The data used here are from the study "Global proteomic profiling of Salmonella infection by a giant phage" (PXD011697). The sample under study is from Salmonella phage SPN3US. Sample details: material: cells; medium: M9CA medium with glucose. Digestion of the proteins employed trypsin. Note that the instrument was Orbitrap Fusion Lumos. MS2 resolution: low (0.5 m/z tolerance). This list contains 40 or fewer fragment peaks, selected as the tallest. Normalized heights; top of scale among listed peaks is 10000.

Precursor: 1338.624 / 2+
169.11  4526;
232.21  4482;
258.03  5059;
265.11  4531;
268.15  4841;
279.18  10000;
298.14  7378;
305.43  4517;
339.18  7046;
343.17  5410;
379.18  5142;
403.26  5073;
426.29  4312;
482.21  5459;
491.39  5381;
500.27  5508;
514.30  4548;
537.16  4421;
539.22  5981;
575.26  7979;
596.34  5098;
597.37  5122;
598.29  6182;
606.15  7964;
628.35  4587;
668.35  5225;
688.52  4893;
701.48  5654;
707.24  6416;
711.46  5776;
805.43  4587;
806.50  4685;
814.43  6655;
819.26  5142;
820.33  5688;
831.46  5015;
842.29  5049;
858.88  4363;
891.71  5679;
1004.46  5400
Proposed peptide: TYNFGLYPTGDEWQLALTDGETGK (highly likely)
Elemental formula: C121H174N28O41
Calculated monoisotopic mass: 2675.2391 Da
Share of listed intensity explained: 21%
Cleavages seen: 7 of 23
Labelled peaks: 491.39 y5, 606.15 y6, 707.24 y7, 820.33 y8, 1004.46 y10, 265.11 b2, 379.18 b3, 842.29 b7-NH3